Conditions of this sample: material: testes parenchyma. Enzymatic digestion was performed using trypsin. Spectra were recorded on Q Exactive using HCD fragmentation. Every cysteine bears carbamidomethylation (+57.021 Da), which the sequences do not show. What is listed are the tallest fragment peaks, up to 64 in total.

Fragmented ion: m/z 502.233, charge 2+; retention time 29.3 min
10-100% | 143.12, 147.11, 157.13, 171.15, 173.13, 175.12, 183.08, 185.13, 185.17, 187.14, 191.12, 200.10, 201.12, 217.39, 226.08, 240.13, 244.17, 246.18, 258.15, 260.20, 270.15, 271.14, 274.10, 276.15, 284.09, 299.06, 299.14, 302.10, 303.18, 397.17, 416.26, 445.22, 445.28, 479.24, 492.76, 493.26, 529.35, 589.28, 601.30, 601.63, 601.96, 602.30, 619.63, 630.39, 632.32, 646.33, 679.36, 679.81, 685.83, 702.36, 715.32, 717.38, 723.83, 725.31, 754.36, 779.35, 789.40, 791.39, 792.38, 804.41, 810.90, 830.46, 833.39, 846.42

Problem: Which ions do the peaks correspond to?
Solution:
147.11 → y1 +K
276.15 → y2 +E
589.28 → y5 +SPE
702.36 → y6 +L
789.40 → y7 +S
302.10 → b3 +[Acetyl]-GDS
258.15 → y2-H2O
284.09 → b3-H2O
397.17 → b4-H2O
274.10 → a3

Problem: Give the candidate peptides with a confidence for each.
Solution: [Acetyl]-GDSLSPEEK, 99%